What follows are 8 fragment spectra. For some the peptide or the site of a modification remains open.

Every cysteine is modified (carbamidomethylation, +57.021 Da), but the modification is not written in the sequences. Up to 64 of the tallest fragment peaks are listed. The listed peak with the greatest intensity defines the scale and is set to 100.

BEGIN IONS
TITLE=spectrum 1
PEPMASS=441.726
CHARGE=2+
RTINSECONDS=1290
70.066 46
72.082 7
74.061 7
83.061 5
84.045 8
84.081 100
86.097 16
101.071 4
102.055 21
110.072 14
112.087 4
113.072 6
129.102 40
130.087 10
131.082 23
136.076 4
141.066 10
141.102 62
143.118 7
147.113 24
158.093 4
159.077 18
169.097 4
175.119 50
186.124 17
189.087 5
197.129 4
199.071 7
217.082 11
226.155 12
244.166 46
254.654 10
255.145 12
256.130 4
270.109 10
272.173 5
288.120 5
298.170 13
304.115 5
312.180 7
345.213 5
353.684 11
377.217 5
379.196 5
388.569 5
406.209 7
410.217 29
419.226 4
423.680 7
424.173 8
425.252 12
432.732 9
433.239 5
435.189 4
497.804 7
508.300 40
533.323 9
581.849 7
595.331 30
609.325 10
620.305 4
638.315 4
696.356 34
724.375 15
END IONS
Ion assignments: y1 +R at 175.119 | y2 +H at 312.180 | y4 +PV at 508.300 | y4²⁺ at 254.654 | y5 +S at 595.331 | y5²⁺ at 298.170 | y6 +E at 724.375 | y7²⁺ +S at 406.209 | b2 +AS at 159.077 | b3 +E at 288.120 | y1-NH3 at 158.093 | y6-H2O²⁺ at 353.684 | b2-H2O at 141.066 | b3-H2O at 270.109 | a2 at 131.082 | internal SES at 304.115 | immonium P at 70.066 | immonium V at 72.082 | immonium E-H2O at 84.045 | immonium E at 102.055 | immonium H at 110.072 | immonium R-NH3 at 112.087
Leading candidate: ASESPVHR
How sure: 99%

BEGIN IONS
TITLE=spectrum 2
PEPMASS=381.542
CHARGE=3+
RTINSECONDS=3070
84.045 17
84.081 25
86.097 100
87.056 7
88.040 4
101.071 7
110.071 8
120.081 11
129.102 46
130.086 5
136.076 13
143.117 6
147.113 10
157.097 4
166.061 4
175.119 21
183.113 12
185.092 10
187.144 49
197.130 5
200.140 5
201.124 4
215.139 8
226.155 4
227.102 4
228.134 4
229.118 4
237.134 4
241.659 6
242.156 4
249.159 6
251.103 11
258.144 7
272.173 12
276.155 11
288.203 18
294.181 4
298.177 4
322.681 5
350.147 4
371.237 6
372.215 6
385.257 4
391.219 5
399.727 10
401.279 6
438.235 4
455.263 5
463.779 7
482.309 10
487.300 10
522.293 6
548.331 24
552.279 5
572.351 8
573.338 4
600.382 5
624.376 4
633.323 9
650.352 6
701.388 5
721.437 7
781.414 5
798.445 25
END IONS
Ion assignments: y1 +K at 147.113 | y7²⁺ at 391.219 | b2 +TL at 215.139 | b7 at 781.414 | y1-H2O at 129.102 | y1-NH3 at 130.086 | b2-H2O at 197.130 | a2 at 187.144 | internal LFPP at 455.263 | immonium Q-NH3 at 84.045 | immonium K-NH3 at 84.081 | immonium L/I at 86.097 | immonium Q at 101.071 | immonium F at 120.081
Leading candidate: TLFPPQPQSK
How sure: 75%

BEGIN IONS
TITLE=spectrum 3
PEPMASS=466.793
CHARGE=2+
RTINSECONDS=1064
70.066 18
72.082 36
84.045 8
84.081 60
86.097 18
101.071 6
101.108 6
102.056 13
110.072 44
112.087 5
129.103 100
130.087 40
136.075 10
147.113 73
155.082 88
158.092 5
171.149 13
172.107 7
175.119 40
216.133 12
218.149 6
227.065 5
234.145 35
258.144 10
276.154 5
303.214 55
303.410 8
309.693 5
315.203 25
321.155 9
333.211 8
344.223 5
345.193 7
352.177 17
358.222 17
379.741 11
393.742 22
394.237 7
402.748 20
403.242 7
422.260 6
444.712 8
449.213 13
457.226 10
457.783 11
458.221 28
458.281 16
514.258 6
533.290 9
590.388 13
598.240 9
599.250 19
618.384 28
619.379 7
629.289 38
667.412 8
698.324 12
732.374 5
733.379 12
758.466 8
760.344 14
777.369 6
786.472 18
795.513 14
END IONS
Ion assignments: y1 +K at 147.113 | y2 +A at 218.149 | y3 +P at 315.203 | y6 +RPV at 667.412 | y7 +K at 795.513 | b3 +HKR at 422.260 | b5 +PV at 618.384 | b5²⁺ at 309.693 | b6²⁺ +P at 358.222 | b7 +A at 786.472 | b7²⁺ at 393.742 | y1-H2O at 129.103 | y1-NH3 at 130.087 | a5 at 590.388 | parent-H2O²⁺ at 457.783 | parent-NH3²⁺ at 458.281 | immonium P at 70.066 | immonium V at 72.082 | immonium K-NH3 at 84.081 | immonium K at 101.108 | immonium H at 110.072 | immonium R-NH3 at 112.087
Leading candidate: HKRPVPAK
How sure: 99%

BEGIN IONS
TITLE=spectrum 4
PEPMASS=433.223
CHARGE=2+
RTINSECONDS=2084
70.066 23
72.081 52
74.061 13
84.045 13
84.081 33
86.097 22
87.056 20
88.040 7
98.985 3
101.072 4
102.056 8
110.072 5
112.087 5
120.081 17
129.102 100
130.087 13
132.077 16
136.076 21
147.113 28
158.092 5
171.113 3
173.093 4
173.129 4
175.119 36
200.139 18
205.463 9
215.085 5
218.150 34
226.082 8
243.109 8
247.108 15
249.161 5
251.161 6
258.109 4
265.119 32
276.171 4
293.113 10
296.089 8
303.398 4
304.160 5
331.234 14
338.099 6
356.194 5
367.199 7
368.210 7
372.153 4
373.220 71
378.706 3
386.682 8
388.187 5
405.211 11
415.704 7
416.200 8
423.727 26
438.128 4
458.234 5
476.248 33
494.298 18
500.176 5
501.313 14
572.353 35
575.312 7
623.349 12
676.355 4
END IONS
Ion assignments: y1 +K at 147.113 | y2 +A at 218.150 | y3 +I at 331.234 | y4 +Y at 494.298 | b2 +NQ at 243.109 | b3 +E at 372.153 | y1-H2O at 129.102 | y1-NH3 at 130.087 | y2-H2O at 200.139 | y6-H2O²⁺ at 367.199 | b2-NH3 at 226.082 | a1 at 87.056 | immonium E-H2O at 84.045 | immonium K-NH3 at 84.081 | immonium L/I at 86.097 | immonium Q at 101.072 | immonium E at 102.056 | immonium Y at 136.076
Leading candidate: NQEYIAK
How sure: 99%

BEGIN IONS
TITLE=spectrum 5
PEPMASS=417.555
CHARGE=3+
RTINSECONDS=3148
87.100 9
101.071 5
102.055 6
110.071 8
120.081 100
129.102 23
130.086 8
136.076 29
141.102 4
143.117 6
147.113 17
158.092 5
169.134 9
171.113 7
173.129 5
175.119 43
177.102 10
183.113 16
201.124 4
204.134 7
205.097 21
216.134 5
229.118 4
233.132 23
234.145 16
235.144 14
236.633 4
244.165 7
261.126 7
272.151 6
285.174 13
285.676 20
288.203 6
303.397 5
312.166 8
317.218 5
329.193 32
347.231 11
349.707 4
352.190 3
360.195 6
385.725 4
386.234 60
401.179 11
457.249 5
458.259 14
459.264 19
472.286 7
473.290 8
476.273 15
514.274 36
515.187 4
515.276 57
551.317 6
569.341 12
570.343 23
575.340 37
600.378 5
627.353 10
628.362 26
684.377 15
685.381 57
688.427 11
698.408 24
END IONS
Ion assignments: y1 +K at 147.113 | y2 +S at 234.145 | b2²⁺ +KK at 129.102 | b5 +ANQ at 570.343 | b5²⁺ at 285.676 | b7²⁺ +LS at 385.725 | y1-NH3 at 130.086 | y2-H2O at 216.134 | immonium Q at 101.071
Leading candidate: KKANQLSSCSK
How sure: 65%

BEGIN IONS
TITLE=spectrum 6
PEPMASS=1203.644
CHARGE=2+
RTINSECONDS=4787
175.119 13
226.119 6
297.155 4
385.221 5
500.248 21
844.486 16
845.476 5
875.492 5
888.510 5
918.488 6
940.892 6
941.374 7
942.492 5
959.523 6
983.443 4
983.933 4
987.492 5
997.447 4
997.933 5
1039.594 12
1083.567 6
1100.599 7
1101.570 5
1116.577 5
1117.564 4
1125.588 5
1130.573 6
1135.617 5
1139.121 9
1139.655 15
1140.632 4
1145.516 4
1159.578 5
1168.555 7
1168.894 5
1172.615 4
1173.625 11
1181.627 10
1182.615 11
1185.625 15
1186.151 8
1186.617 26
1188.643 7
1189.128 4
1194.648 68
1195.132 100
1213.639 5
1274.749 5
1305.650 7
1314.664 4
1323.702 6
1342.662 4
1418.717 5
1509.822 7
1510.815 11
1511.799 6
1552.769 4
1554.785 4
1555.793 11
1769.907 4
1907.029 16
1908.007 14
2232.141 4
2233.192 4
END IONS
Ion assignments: y1 +R at 175.119 | y8 at 875.492 | y17 at 1907.029 | y20²⁺ +VED at 1125.588 | b3 +RVE at 385.221 | b4 +D at 500.248 | b20 at 2232.141 | b20²⁺ at 1116.577 | parent-H2O²⁺ at 1194.648 | parent-NH3²⁺ at 1195.132
Leading candidate: RVEDLLQFINSSETKPVSSTR
How sure: 90%

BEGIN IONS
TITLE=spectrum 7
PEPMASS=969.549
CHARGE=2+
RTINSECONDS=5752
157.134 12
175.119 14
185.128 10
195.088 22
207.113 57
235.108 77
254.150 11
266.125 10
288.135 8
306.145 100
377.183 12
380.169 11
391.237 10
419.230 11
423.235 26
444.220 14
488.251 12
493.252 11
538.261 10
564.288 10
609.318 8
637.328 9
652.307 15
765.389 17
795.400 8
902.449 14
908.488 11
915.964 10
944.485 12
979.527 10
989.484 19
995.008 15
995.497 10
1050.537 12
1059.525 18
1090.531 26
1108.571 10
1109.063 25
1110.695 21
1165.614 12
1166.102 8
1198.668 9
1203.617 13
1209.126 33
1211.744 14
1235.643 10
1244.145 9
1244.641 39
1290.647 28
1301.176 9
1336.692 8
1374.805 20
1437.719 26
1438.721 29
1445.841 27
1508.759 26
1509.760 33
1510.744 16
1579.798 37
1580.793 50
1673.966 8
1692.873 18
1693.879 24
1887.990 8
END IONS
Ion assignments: y1 +R at 175.119 | y10 at 1110.695 | y11 +T at 1211.744 | y12 +Y at 1374.805 | y13 +A at 1445.841 | b2 +GH at 195.088 | b3 +A at 266.125 | b4 +N at 380.169 | b5 +I at 493.252 | b6 +A at 564.288
Leading candidate: GHANIAYTPDIIIASILR
How sure: 90%

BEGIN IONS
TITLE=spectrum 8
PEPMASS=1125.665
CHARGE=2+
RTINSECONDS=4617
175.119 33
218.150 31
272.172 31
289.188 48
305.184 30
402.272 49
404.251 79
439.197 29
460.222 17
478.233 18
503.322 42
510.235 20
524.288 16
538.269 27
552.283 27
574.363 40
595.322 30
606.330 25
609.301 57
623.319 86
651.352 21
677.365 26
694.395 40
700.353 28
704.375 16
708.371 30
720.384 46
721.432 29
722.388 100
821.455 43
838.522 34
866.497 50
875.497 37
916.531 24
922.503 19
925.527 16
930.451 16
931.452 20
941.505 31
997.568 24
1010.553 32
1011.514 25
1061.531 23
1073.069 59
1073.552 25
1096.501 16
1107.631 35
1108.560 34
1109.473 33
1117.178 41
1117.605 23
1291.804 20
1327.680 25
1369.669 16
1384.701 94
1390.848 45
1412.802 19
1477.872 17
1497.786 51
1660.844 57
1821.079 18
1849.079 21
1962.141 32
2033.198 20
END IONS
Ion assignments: y2 +AK at 218.150 | y3 +A at 289.188 | y4 +L at 402.272 | y15 at 1412.802 | b8 at 838.522 | b14 at 1390.848 | b15 +S at 1477.872 | b18²⁺ +GNT at 875.497 | b19 +V at 1849.079 | b20 +L at 1962.141 | b21 +A at 2033.198 | b18-H2O²⁺ at 866.497 | b19-NH3²⁺ at 916.531
Leading candidate: VLTGTPLRPGVSIVSGNTVLAAK
How sure: 90%

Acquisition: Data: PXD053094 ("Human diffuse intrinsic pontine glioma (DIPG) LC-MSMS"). organism=Homo sapiens. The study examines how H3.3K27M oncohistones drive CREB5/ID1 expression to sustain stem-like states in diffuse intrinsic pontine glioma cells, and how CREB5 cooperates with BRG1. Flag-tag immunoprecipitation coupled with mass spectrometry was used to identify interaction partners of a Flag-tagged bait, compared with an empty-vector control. The sample: material: anti-Flag immunoprecipitate from whole-cell lysate; extract: Flag affinity pull-down, SDS-PAGE gel bands. Peptides were produced with trypsin as the protease. Measured on Q Exactive HF (HCD).